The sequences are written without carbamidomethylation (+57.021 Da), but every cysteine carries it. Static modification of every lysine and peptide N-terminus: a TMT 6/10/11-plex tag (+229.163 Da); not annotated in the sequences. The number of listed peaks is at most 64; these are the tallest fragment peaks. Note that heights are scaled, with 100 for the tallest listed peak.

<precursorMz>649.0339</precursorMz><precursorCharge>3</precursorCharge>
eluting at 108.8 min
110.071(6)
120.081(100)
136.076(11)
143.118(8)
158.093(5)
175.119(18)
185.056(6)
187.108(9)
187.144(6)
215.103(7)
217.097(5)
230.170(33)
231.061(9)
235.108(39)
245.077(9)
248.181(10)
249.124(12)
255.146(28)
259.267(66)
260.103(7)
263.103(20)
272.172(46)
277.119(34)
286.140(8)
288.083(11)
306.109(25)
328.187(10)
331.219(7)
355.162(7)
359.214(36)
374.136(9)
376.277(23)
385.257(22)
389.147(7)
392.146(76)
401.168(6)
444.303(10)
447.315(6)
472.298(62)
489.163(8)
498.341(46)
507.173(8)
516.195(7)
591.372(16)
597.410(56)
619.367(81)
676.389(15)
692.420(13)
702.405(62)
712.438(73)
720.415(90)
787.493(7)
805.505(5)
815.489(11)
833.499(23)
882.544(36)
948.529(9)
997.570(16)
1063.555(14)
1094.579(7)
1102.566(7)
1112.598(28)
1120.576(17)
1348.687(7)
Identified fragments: 175.12 y1+ +R, 272.17 y2+ +P, 385.26 y3+ +I, 498.34 y4+ +L, 597.41 y5+ +V, 712.44 y6+ +D, 882.54 y8+ +GL, 997.57 y9+ +D, 1112.60 y10+ +N(+0.98), 359.21 b1+ +Q(+0.98), 472.30 b2+ +L, 619.37 b3+ +F, 720.42 b4+ +T, 833.50 b5+ +L, 948.53 b6+ +N(+0.98), 1063.56 b7+ +D, 1120.58 b8+ +G, 1348.69 b10+ +LD, 158.09 y1-NH3+, 255.15 y2-NH3+, 1094.58 y10-H2O+, 702.41 b4-H2O+, 815.49 b5-H2O+, 1102.57 b8-H2O+, 331.22 a1+, 444.30 a2+, 591.37 a3+, 692.42 a4+, 805.51 a5+, 187.11 internal DV-CO, 215.10 internal DV, 231.06 internal N(+0.98)D, 249.12 internal FT, 286.14 internal DGL, 288.08 internal N(+0.98)DG, 328.19 internal LDV, 401.17 internal LN(+0.98)DG, 120.08 Imm-F, 230.17 intact tag
Top candidate: Q(+0.98)LFTLN(+0.98)DGLDVLIPR (confidence 0.99)
Modified residues: deamidation on Q1 and deamidation on N6; Molecular formula: C86[13C]4H146N19[15N]O27; Monoisotopic mass: 1944.0771 Da; Precursor mass error: +1.4 ppm; Bonds covered: 14 of 14; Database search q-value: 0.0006; Organism: Bacillus subtilis; Neutral mass: 1944.080 Da; Residues whose order the peaks leave open: none

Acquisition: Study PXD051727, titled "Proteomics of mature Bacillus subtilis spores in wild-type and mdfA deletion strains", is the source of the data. The analysed material came from Bacillus subtilis PY79. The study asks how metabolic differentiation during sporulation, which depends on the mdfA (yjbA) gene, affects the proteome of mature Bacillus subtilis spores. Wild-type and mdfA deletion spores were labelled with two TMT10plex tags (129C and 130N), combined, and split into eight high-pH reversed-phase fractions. Digest: trypsin. Instrument used: Orbitrap Fusion.